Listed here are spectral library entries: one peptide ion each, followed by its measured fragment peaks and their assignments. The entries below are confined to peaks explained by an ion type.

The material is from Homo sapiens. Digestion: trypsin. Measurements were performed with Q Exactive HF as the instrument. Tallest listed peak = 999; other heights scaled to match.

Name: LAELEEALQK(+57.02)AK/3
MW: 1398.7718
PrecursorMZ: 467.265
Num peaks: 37
129.102 352 y1-H2O
130.086 154 y1-NH3
147.113 303 y1
157.134 999 a2
173.092 326 internal-AE-CO
185.129 550 b2
201.087 639 internal-AE
201.121 108 y2-NH3
215.139 741 internal-EL-CO
218.150 179 y2
225.123 205 internal-EL-H2O
241.083 99 internal-EE-H2O
242.151 89 internal-LQ
243.134 428 internal-EL
259.093 157 internal-EE
312.120 93 internal-EEA-H2O
314.172 338 b3
330.129 128 internal-EEA
354.169 125 internal-ELE-H2O
372.176 151 internal-ELE
385.220 92 internal-QK(+57.02)A
403.267 414 y3
443.216 159 internal-AELE
478.263 149 y8-H2O++
513.316 151 y4-H2O
514.303 288 y4-NH3
531.326 372 y4
543.812 139 y9++
599.333 93 y10-H2O++
644.412 410 y5
715.446 506 y6
826.482 106 y7-H2O
827.456 92 y7-NH3
844.487 435 y7
955.530 105 y8-H2O
973.530 444 y8
1086.614 135 y9
ID confidence: highly likely